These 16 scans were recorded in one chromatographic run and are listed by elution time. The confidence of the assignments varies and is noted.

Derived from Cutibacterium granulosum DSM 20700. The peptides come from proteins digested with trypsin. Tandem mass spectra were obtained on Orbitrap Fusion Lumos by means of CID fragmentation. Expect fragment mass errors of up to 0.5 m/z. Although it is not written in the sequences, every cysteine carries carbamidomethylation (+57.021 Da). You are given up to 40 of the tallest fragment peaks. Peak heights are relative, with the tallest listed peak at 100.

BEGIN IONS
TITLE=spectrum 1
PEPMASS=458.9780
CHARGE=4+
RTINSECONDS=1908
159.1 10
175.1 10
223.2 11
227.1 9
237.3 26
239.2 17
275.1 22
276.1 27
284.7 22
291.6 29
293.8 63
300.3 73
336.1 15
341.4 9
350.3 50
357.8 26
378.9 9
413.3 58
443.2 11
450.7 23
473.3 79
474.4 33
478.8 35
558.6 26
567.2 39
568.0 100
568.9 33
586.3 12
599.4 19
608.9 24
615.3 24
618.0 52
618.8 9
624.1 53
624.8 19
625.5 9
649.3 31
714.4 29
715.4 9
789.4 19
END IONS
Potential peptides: {"HTPHLLGEAYN[Deamidated]WHTR": "very high"}
Modified residues: deamidation on N11
Formula: C83H117N25O23
Backbone bonds with an ion: 13 of 14
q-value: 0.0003
Precursor neutral mass: 1831.883 Da
Labelled peaks: 159.1 [imm. W]; 175.1 [y1+]; 237.3 [b4++]; 239.2 [b2+]; 276.1 [y2+]; 293.8 [b5++]; 300.3 [y4++]; 336.1 [b3+]; 350.3 [b6++]; 357.8 [y5++]; 378.9 [b7++]; 413.3 [y3+]; 443.2 [b8++]; 473.3 [b4+]; 474.4 [b4+ M+1]; 478.8 [b9++]; 568.0 [y9++]; 586.3 [b5+]; 599.4 [y4+]; 608.9 [b11-H2O++]; 618.0 [b11++]; 624.1 [y10++]; 714.4 [y5+]; 715.4 [y5+ M+1]

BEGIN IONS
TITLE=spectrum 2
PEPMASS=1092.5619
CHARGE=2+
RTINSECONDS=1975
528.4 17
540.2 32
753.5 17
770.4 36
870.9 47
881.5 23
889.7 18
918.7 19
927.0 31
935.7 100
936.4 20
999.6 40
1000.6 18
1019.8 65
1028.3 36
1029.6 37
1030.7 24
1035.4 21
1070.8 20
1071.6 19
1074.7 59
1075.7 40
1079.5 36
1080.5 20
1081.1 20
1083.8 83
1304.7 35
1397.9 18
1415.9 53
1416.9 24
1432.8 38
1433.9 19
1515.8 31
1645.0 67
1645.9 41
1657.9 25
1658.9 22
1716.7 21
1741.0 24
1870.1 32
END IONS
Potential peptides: {"SVKPGAPQ[Deamidated]GMSLLMTHTYHK": "low"}
Precursor neutral mass: 2183.109 Da
Labelled peaks: 540.2 [b6+]; 935.7 [y17++]; 936.4 [b10-H2O+]; 999.6 [y18++]; 1019.8 [b19++]; 1083.8 [prec-H2O++]; 1645.0 [y14+]; 1645.9 [y14+ M+1]; 1870.1 [y17+]

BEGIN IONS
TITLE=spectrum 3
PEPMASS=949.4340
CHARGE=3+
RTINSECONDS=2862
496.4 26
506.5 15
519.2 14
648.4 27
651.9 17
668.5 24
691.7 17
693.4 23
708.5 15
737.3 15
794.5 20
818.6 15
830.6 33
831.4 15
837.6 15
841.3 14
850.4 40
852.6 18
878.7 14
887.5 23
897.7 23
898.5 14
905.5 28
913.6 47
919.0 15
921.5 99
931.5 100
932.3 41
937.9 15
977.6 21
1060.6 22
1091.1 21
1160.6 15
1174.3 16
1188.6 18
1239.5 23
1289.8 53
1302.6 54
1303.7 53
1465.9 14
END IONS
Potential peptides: {"HMTIWGNHSSTQYPDLFHTEVCGK isolated at M+1": "low", "HMTIWGN[Deamidated]HSSTQYPDLFHTEVCGK": "very low", "HMTIWGNHSSTQ[Deamidated]YPDLFHTEVCGK": "very low"}
Precursor neutral mass: 2845.280 Da (M+1 peak)
Labelled peaks, assuming the first: 651.9 [y11++]; 693.4 [y6+]; 708.5 [b6-H2O+]; 830.6 [y7+]; 831.4 [y7+ M+1]; 878.7 [b15++]; 977.6 [y8+ or b8+]; 1060.6 [y18++]; 1302.6 [y11+]; 1303.7 [y11+ M+1]; 1465.9 [y12+]

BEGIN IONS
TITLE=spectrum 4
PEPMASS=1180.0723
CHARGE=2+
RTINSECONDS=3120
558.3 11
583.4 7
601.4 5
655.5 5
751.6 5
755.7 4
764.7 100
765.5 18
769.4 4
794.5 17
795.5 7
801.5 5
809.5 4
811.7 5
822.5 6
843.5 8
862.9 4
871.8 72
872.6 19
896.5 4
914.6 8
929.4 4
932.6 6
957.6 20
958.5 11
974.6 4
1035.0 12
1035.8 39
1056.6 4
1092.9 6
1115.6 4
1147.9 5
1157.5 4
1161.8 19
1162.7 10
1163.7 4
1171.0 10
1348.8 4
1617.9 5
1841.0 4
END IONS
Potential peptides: {"SSDLVDVDYYQ[Deamidated]VYPRPQSAR": "high"}
Modified residues: deamidation on Q11
Formula: C104H155N27O36
Backbone bonds with an ion: 9 of 19
Precursor neutral mass: 2358.130 Da
Labelled peaks: 558.3 [y5+]; 764.7 [y12++]; 794.5 [y7-NH3+]; 795.5 [y7-NH3+ M+1]; 811.7 [y7+]; 822.5 [y13++]; 871.8 [y14++]; 929.4 [y15++]; 957.6 [y8-NH3+]; 958.5 [y8-NH3+ M+1]; 974.6 [y8+]; 1035.8 [y17++]; 1056.6 [y9-NH3+]; 1157.5 [b10+]; 1171.0 [prec-H2O++]; 1348.8 [y11-NH3+]; 1841.0 [y15-NH3+]

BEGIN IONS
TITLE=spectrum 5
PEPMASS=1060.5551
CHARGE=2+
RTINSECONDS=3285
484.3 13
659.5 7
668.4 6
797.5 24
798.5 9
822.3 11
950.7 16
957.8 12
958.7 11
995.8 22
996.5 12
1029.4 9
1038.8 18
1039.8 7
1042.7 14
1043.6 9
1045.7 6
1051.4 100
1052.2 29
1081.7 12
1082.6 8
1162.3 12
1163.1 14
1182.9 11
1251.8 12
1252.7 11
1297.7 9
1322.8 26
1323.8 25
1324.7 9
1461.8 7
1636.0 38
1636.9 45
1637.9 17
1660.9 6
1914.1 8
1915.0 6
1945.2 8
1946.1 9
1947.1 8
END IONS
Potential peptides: {"EVVRPSEAGLMGAYGAALTAR isolated at M+1": "very high"}
Modified residues: none
Formula: C91H151N27O29S
Backbone bonds with an ion: 10 of 20
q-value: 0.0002
Precursor neutral mass: 2119.096 Da (M+1 peak)
Labelled peaks: 484.3 [b4+]; 659.5 [y7+]; 668.4 [b6+]; 797.5 [b7+]; 798.5 [b7+ M+1]; 822.3 [y8+]; 950.7 [y10+]; 995.8 [y20++]; 1038.8 [b10+]; 1039.8 [b10+ M+1]; 1051.4 [prec-H2O++]; 1081.7 [y11+]; 1082.6 [y11+ M+1]; 1251.8 [y13+]; 1252.7 [y13+ M+1]; 1297.7 [b13+]; 1322.8 [y14+]; 1323.8 [y14+ M+1]; 1636.0 [y17+]; 1636.9 [y17+ M+1]; 1945.2 [b20+]; 1946.1 [b20+ M+1]

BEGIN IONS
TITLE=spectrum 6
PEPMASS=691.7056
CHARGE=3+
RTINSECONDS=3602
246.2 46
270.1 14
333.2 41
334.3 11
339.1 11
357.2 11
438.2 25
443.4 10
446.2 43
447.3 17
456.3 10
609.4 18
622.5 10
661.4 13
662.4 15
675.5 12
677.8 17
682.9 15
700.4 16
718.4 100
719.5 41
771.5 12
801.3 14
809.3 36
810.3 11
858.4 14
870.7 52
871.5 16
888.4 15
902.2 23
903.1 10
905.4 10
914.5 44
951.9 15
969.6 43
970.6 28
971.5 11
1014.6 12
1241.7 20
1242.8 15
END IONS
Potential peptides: {"AVVSVEDGLVSQGLGSQLSAR isolated at M+1": "very high"}
Modified residues: none
Formula: C87H150N26O32
Backbone bonds with an ion: 13 of 20
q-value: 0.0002
Precursor neutral mass: 2072.095 Da (M+1 peak)
Labelled peaks: 246.2 [y2+]; 270.1 [b3+]; 333.2 [y3+]; 339.1 [b4-H2O+]; 357.2 [b4+]; 438.2 [b5-H2O+]; 446.2 [y4+]; 447.3 [y4+ M+1]; 456.3 [b5+]; 661.4 [y6+]; 677.8 [b14++ or y14-H2O++]; 700.4 [b7+]; 718.4 [y7+]; 719.5 [y7+ M+1]; 809.3 [y16++]; 858.4 [y17++]; 870.7 [b18++ or b9+]; 888.4 [y9+]; 902.2 [y18++]; 914.5 [b19++]; 951.9 [y19++]; 969.6 [b10+]; 970.6 [b10+ M+1]; 1241.7 [b13+]; 1242.8 [b13+ M+1]

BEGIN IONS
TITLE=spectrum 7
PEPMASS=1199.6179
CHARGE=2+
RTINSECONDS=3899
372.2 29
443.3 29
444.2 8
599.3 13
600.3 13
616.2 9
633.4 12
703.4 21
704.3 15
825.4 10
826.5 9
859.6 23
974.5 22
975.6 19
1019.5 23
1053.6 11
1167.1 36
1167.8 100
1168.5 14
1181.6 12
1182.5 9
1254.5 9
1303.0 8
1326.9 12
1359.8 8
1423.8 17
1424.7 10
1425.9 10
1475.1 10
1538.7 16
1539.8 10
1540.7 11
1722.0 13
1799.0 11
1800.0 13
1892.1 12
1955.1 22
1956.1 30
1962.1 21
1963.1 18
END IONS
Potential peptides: {"SLYLRPVM[Oxidation]FANDDFLGVAPAGK isolated at M+1": "high"}
Modified residues: oxidation on M8
Formula: C110H169N27O31S
Backbone bonds with an ion: 6 of 21
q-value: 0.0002
Precursor neutral mass: 2397.221 Da (M+1 peak)
Labelled peaks: 372.2 [y4+]; 443.3 [y5+]; 444.2 [y5+ M+1]; 599.3 [y7+]; 616.2 [b5-NH3+]; 633.4 [b5+]; 825.4 [y16-H2O++]; 859.6 [y9+]; 974.5 [y10+]; 1423.8 [b12+]; 1424.7 [b12+ M+1]; 1538.7 [b13+]; 1539.8 [b13+ M+1]; 1799.0 [b15+]; 1800.0 [b15+ M+1]; 1955.1 [b17+]; 1956.1 [b17+ M+1]

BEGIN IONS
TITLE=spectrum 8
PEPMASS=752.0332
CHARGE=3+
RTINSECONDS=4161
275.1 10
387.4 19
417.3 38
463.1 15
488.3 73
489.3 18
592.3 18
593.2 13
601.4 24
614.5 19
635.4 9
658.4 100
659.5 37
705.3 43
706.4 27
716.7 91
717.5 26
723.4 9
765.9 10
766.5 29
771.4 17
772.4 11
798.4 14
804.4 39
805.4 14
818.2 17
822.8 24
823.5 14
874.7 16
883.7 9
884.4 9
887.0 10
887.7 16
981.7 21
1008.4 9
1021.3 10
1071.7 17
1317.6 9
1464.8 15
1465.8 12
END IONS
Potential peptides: {"EYGMELVGFHDGFLGLAQNR isolated at M+1": "high"}
Modified residues: none
Formula: C101H149N27O30S
Backbone bonds with an ion: 11 of 19
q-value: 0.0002
Precursor neutral mass: 2253.078 Da (M+1 peak)
Labelled peaks: 275.1 [b2-H2O+]; 417.3 [y3+]; 463.1 [b4-H2O+]; 488.3 [y4+]; 489.3 [y4+ M+1]; 601.4 [y5+]; 614.5 [y11++]; 635.4 [y17+++]; 658.4 [y6+]; 659.5 [y6+ M+1]; 705.3 [b6-H2O+]; 716.7 [y13++]; 723.4 [b6+]; 765.9 [y14++]; 771.4 [y7+]; 772.4 [y7+ M+1]; 798.4 [b14++]; 804.4 [b7-H2O+]; 805.4 [b7-H2O+ M+1]; 818.2 [b15-H2O++]; 822.8 [y15++]; 874.7 [b16-H2O++]; 883.7 [b16++]; 887.0 [y16++]

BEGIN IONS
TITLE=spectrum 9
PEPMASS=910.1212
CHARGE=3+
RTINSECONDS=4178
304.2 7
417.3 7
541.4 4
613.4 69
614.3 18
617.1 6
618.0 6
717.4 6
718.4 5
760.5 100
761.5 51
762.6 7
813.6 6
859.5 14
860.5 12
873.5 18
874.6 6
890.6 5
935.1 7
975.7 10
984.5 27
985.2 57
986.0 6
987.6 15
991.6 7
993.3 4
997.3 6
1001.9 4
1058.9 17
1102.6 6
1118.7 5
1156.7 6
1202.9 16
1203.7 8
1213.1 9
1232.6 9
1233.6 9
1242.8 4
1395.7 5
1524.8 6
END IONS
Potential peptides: {"IAYLQQGVNNMYETDQVFPVIER isolated at M+1": "high", "IAYLQQGVNN[Deamidated]MYETDQVFPVIER": "very low"}
A deamidated peptide is hard to tell from a heavier isotope of the unmodified one.
Modified residues: none
Formula: C122H187N31O38S
Backbone bonds with an ion: 11 of 22
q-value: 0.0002
Precursor neutral mass: 2727.342 Da (M+1 peak)
Labelled peaks, assuming the first: 304.2 [y2+]; 417.3 [y3+]; 613.4 [y5+]; 614.3 [y5+ M+1]; 617.1 [b11++]; 717.4 [b6+]; 760.5 [y6+]; 761.5 [y6+ M+1]; 813.6 [b14++]; 859.5 [y7+]; 873.5 [b8+]; 874.6 [b8+ M+1]; 935.1 [b16++]; 975.7 [b17-H2O++]; 984.5 [b17++]; 987.6 [y8+ or b9+]; 1102.6 [y9+]; 1232.6 [b11+]; 1395.7 [b12+]; 1524.8 [b13+]

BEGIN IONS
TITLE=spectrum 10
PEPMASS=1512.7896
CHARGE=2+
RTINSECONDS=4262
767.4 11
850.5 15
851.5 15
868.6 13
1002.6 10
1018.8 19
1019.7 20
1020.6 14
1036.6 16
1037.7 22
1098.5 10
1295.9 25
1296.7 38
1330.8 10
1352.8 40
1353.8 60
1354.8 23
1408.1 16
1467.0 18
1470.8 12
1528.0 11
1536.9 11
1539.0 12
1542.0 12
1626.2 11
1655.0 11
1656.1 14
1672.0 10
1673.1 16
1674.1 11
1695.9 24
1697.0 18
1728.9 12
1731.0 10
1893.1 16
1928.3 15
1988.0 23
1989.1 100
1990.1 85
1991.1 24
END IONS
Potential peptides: {"IVLNAGQATPAPPVGTALGPTGVN[Deamidated]IMEFCK": "high"}
Modified residues: deamidation on N24
Formula: C134H218N34O41S2
Backbone bonds with an ion: 7 of 29
Precursor neutral mass: 3023.565 Da
Labelled peaks: 850.5 [b9-H2O+]; 851.5 [b9-NH3+]; 868.6 [b9+]; 1018.8 [b11-H2O+]; 1019.7 [b11-NH3+]; 1020.6 [b11-NH3+ M+1]; 1036.6 [b11+]; 1098.5 [y9+]; 1296.7 [y11+]; 1353.8 [y12+]; 1354.8 [y12+ M+1]; 1467.0 [y13+]; 1542.0 [b17-NH3+]; 1655.0 [b18-NH3+]; 1656.1 [b18-NH3+ M+1]; 1672.0 [b18+]; 1695.9 [y16+]; 1697.0 [y16+ M+1]; 1728.9 [b19+]; 1989.1 [y19+]; 1990.1 [y19+ M+1]

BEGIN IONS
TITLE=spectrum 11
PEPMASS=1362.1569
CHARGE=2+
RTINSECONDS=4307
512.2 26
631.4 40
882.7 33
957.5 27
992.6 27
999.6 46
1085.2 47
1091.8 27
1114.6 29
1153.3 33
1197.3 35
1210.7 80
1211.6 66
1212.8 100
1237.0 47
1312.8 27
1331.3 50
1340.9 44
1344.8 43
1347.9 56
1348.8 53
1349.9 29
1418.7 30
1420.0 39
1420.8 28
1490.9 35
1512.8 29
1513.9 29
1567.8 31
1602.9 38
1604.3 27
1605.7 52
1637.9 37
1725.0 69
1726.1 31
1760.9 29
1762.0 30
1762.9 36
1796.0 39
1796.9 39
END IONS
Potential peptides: {"TPMPDGETVASFAAHGATMAVYLSAAR isolated at M+1": "low"}
Precursor neutral mass: 2722.299 Da (M+1 peak)
Labelled peaks: 999.6 [b10+]; 1197.3 [y24++]; 1210.7 [y12+]; 1211.6 [y12+ M+1]; 1347.9 [y13+]; 1348.8 [y13+ M+1]; 1418.7 [y14+]; 1512.8 [b15+]; 1513.9 [b15+ M+1]

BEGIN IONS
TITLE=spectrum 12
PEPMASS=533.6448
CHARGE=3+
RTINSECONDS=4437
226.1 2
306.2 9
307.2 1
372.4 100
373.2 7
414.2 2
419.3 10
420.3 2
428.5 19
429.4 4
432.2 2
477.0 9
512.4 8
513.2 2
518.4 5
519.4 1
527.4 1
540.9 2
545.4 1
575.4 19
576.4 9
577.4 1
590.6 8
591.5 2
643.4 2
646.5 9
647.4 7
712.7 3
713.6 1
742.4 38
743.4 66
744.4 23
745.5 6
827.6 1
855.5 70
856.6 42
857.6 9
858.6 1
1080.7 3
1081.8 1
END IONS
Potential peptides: {"FPGEVLVIPAGVLMR isolated at M+1": "very high"}
Modified residues: none
Formula: C75H124N18O18S
Backbone bonds with an ion: 8 of 14
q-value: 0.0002
Precursor neutral mass: 1597.913 Da (M+1 peak)
Labelled peaks: 306.2 [y2+]; 372.4 [y7++]; 414.2 [b4-NH3+]; 419.3 [y3+]; 420.3 [y3+ M+1]; 428.5 [b8++]; 477.0 [b9++]; 512.4 [b10++ or b5-H2O+]; 518.4 [y4+]; 519.4 [y4+ M+1]; 540.9 [b11++]; 575.4 [y5+]; 576.4 [y5+ M+1]; 590.6 [b12++]; 646.5 [y6+]; 712.7 [b14++]; 742.4 [b7+]; 743.4 [y7+]; 744.4 [y7+ M+1]; 855.5 [b8+]; 1080.7 [b11+]; 1081.8 [b11+ M+1]

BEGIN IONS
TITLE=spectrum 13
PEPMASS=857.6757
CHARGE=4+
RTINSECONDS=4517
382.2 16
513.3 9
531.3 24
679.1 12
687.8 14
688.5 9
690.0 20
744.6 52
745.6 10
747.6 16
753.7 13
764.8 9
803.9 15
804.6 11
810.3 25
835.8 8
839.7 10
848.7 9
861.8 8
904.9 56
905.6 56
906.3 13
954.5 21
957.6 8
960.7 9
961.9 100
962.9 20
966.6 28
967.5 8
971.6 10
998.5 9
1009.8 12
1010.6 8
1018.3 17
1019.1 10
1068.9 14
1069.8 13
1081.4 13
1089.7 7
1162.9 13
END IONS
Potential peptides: {"SVAAAMPTSSSLSTTLLSDLDGAVVTDGRDFADR isolated at M+1": "high"}
Modified residues: none
Formula: C143H236N40O55S
Backbone bonds with an ion: 9 of 33
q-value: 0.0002
Precursor neutral mass: 3426.674 Da (M+1 peak)
Labelled peaks: 382.2 [b5-H2O+]; 513.3 [b6-H2O+]; 531.3 [b6+]; 690.0 [y13++]; 747.6 [y14++]; 803.9 [y15++]; 810.3 [b17++]; 904.9 [y17++]; 961.9 [y18++]; 1018.3 [y19++]; 1068.9 [y20++]; 1162.9 [y22++]

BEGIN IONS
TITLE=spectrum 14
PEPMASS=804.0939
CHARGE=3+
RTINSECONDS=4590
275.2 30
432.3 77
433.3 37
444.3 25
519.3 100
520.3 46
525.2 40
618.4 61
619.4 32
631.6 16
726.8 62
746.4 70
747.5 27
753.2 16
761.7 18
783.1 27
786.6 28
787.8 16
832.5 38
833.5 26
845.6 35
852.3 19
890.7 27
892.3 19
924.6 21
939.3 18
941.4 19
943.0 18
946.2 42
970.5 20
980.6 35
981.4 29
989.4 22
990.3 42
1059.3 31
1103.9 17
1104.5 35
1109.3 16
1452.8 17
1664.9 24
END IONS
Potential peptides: {"M[Oxidation]YDTIIVGAGLAGLQ[Deamidated]AATTLSAAGK": "very low", "M[Oxidation]YDTIIVGAGLAGLQAATTLSAAGK isolated at M+1": "very low"}
A deamidated peptide is hard to tell from a heavier isotope of the unmodified one.
Precursor neutral mass: 2409.260 Da
Labelled peaks, assuming the first: 275.2 [y3+]; 519.3 [b10++]; 753.2 [b6+]; 852.3 [b7+]; 890.7 [y10+]; 943.0 [y21++]; 980.6 [b9+]; 989.4 [b20++]; 1104.5 [b23++]

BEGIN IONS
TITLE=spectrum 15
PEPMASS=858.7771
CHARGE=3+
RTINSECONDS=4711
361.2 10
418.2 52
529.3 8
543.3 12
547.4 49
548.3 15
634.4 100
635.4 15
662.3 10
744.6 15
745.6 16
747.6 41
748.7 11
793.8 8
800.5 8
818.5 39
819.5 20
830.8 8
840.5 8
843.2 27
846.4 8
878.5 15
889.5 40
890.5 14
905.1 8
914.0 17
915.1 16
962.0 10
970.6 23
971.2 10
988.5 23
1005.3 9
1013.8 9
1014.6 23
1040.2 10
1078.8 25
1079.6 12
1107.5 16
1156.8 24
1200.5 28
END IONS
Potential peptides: {"TKEPGSN[Deamidated]GEPLFLDVVAALSEGVSR isolated at M+1": "high"}
Modified residues: deamidation on N7
Formula: C112H181N29O40
Backbone bonds with an ion: 10 of 24
Precursor neutral mass: 2573.309 Da (M+1 peak)
Labelled peaks: 361.2 [y3+]; 418.2 [y4+]; 529.3 [y5-H2O+]; 547.4 [y5+]; 548.3 [y5+ M+1]; 634.4 [y6+]; 635.4 [y6+ M+1]; 747.6 [y7+]; 748.7 [y7+ M+1]; 793.8 [b15++]; 800.5 [y8-H2O+]; 818.5 [y8+]; 819.5 [y8+ M+1]; 843.2 [b16++]; 878.5 [b17++]; 889.5 [y9+]; 890.5 [y9+ M+1]; 905.1 [b18-H2O++]; 914.0 [b18++]; 988.5 [y10+]; 1005.3 [b20-H2O++]; 1078.8 [b21++]; 1107.5 [b22++]; 1156.8 [b23++]; 1200.5 [b24++]

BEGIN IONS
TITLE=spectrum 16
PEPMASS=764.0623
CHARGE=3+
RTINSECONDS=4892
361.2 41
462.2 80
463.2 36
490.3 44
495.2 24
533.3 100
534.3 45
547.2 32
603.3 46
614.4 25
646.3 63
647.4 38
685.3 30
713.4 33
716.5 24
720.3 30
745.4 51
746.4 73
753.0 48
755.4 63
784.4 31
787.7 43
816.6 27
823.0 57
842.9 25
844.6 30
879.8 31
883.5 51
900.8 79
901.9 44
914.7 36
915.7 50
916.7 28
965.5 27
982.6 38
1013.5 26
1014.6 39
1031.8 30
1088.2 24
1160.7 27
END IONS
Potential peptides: {"EQ[Deamidated]ALATWMGVELSQVLATWR": "moderate", "EQALATWMGVELSQ[Deamidated]VLATWR": "very low", "EQALATWMGVELSQVLATWR isolated at M+1": "very low"}
A deamidated peptide is hard to tell from a heavier isotope of the unmodified one.
Precursor neutral mass: 2289.165 Da
Labelled peaks, assuming the first: 361.2 [y2+]; 462.2 [y3+]; 495.2 [b9++]; 533.3 [y4+]; 534.3 [y4+ M+1]; 646.3 [y5+]; 745.4 [y6+]; 823.0 [b15++]; 965.5 [b18++]